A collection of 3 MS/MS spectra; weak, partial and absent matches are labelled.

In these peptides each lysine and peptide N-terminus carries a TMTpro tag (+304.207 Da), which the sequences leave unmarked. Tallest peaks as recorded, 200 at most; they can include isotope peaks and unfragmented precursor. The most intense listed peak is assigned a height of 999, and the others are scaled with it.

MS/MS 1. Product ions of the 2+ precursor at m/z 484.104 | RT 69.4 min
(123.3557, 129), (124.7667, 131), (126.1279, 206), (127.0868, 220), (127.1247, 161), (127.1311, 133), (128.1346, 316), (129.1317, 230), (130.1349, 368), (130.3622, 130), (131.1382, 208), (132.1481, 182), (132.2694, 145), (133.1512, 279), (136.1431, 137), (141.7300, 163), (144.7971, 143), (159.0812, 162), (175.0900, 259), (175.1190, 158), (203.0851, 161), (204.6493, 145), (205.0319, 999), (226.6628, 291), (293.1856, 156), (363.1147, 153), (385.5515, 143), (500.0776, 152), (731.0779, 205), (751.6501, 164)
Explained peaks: none
Rank 1: none found

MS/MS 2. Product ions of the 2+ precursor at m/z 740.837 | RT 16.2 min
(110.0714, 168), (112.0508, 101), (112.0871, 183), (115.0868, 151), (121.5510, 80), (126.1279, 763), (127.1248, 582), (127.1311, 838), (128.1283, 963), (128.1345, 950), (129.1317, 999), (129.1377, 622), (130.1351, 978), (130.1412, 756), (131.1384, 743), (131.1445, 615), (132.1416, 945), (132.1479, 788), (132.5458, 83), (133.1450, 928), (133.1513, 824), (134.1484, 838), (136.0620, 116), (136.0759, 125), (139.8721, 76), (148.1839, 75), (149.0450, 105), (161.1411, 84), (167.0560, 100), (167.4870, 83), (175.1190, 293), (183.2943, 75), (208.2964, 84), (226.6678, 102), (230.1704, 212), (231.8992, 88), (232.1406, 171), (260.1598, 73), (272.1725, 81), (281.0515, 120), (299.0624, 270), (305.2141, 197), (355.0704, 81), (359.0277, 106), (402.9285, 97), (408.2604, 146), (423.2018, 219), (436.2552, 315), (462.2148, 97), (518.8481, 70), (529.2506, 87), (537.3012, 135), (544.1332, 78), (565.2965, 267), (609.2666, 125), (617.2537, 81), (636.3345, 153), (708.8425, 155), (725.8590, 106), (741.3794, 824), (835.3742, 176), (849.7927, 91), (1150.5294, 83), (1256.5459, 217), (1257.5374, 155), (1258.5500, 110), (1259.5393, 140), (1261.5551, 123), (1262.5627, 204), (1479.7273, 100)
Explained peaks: none
Rank 1: not identified

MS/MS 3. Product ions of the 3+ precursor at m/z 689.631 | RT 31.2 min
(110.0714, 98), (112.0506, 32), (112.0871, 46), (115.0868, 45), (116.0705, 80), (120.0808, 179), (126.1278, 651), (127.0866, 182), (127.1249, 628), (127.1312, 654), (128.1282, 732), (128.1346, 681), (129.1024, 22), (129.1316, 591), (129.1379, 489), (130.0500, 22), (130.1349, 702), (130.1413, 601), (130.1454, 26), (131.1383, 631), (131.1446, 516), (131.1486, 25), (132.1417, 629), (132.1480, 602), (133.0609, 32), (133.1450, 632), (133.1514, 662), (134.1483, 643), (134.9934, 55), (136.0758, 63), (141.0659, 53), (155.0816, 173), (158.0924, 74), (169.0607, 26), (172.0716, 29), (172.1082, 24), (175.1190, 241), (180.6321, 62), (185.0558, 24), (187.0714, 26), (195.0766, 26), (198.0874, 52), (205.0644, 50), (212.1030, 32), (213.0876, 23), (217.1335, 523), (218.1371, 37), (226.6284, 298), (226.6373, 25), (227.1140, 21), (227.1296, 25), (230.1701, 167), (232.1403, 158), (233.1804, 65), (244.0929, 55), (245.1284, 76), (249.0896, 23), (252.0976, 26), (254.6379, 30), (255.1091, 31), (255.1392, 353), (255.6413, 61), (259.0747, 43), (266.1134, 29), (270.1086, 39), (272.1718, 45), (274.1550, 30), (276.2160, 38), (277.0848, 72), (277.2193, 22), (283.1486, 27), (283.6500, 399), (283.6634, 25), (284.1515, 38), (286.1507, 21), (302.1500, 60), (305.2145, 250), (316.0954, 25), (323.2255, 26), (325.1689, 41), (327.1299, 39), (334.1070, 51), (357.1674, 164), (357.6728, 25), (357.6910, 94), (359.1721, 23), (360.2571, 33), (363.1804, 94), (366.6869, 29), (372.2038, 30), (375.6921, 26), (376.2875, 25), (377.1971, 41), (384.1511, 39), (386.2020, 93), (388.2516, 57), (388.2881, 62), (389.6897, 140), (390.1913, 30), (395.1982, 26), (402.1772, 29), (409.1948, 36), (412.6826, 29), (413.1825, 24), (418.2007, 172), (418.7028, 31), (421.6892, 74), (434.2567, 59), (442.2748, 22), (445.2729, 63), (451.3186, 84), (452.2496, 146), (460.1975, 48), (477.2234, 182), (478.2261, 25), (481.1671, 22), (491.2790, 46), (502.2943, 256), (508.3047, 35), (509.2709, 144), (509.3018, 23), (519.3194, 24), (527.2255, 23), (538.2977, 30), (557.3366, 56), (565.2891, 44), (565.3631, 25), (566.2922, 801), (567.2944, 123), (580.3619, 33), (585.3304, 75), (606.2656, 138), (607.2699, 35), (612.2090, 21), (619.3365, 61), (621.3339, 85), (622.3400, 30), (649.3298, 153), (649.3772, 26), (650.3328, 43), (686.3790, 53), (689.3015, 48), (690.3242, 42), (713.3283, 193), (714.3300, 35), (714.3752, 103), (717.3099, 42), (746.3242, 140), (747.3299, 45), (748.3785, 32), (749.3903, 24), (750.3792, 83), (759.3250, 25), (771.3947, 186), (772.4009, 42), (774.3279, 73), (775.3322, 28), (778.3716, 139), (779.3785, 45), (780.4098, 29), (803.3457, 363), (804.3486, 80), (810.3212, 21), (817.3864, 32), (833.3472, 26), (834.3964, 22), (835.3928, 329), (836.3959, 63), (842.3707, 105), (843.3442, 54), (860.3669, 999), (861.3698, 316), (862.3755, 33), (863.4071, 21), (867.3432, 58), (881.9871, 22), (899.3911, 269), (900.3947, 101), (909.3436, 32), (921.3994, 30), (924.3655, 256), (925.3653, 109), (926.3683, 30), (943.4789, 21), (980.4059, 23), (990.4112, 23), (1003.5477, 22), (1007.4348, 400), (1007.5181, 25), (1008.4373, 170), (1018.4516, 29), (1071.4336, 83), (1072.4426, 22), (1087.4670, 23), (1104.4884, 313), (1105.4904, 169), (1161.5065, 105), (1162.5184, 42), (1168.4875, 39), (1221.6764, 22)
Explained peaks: none
Rank 1: no reliable match

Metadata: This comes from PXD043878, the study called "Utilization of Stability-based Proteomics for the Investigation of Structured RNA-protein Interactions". Sample source (organism): Homo sapiens. Conditions of this sample: strain: LNCaP; material: nuclear lysate. The peptides result from digestion with trypsin. The spectra come from Orbitrap Exploris 480, and fragmentation was by HCD.